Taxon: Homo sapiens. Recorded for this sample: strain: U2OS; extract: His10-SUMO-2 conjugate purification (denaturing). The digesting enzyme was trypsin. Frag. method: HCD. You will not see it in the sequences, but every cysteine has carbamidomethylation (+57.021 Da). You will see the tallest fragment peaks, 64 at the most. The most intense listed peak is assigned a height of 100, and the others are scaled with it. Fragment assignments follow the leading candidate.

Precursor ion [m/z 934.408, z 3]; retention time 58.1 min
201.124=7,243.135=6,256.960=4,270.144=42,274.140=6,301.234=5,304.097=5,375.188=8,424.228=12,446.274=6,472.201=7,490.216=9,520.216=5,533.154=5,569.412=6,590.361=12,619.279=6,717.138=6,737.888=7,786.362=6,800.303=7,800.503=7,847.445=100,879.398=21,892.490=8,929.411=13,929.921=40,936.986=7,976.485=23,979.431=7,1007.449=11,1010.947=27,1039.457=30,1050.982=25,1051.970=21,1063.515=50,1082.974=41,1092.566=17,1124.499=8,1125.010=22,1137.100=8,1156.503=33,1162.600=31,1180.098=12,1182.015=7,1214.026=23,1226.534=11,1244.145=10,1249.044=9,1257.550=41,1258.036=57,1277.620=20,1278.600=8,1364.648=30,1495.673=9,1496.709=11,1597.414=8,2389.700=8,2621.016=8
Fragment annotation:
270.144	b3-H2O
274.140	SVS internal
375.188	b4
424.228	y7²⁺
472.201	b5-H2O
490.216	b5
590.361	y5
619.279	b6-H2O
847.445	y7
929.411	y16²⁺
976.485	y8
1007.449	y18-CH4SO²⁺
1010.947	y17²⁺
1039.457	y18²⁺
1063.515	y9
1082.974	y19²⁺
1156.503	y20²⁺
1162.600	y10
1182.015	y21-CH4SO²⁺
1214.026	y21²⁺
1257.550	y22²⁺
1277.620	y11
1364.648	y12
1495.673	y13
Best match: TSVSDFSGYTNM(+15.99)MSDVSEPCSTRVK
Assignment confidence: 75%
Close rivals: TSVSDFSGYTNMM(+15.99)SDVSEPCSTRVK - 20%
The peaks do not settle the modification site.
Taxon: Homo sapiens
Measured neutral mass: 2800.202 Da